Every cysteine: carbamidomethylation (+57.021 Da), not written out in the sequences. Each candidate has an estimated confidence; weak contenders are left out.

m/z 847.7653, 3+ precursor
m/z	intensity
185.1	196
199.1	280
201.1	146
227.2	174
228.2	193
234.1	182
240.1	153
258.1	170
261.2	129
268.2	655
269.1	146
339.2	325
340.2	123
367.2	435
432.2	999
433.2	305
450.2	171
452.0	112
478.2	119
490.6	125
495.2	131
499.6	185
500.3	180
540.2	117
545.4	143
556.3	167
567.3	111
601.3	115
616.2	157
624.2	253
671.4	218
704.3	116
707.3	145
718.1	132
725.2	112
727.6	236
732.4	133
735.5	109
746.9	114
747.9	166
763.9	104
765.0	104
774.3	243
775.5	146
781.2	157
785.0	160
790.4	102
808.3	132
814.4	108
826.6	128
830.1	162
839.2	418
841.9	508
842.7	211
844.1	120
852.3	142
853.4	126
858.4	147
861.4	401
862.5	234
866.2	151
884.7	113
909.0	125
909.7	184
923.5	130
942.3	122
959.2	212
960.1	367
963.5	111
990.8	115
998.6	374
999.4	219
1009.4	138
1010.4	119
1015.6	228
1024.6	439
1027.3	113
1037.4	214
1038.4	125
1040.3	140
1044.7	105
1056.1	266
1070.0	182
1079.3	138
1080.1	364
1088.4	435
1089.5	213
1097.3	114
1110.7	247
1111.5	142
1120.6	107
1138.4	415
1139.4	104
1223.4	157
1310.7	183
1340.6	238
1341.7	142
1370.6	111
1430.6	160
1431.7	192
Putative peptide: PGIVQETTFDLGGDIHSGTALPTSK, 99%
Modified residues: none; Precursor error: -0.7 ppm; Matched intensity: 38%; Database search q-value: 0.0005; Protein match: Afadin (AFDN, P55196); Location: 526-550
Interpreted peaks: y2 234.1, b3 268.2, a4 339.2, b4 367.2, y4 432.2, y4 isotope 433.2, b5 495.2, y6 616.2, b6 624.2, y15^2+ 727.6, y8 774.3, y16^2+ 785.0, b8-H2O 808.3, precursor-H2O^3+ 841.9, y17^2+ 858.4, y9 861.4, y9 isotope 862.5, y18^2+ 909.0, b19^2+ 963.5, y10 998.6, y10 isotope 999.4, b10 1088.4, b10 isotope 1089.5, y14 1340.6, y14 isotope 1341.7, b14 1430.6

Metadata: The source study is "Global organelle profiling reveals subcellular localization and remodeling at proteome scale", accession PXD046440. The study covers Homo sapiens and Human coronavirus OC43. Experimental condition: strain: HEK293; material: cells. Digestion enzyme: trypsin. Instrument: Orbitrap Fusion Lumos, HCD. Low-resolution MS/MS; allow 0.5 m/z on fragment masses.